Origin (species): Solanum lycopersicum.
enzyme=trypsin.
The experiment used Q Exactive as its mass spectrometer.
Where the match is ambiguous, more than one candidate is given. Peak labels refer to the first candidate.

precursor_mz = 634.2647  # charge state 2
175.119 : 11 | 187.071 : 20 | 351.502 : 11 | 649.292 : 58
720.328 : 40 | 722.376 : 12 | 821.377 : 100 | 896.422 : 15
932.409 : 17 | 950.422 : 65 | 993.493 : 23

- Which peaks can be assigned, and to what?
  175.119  y(1) +R
649.292  y(6)
720.328  y(7) +A
821.377  y(8) +T
950.422  y(9) +E
187.071  b(2) +DA
932.409  y(9)-18

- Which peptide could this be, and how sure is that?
  1. DAMETASQSGDR	99%

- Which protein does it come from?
  Clathrin heavy chain (A0A3Q7GJG3), residues 1579 to 1590 (not unique: other genes encoding it, 2).

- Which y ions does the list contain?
  y1, y6, y7, y8 and y9.

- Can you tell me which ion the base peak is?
  m/z 821.377 is due to y(8), that is, the last 8 residues (TASQSGDR), charge 1+.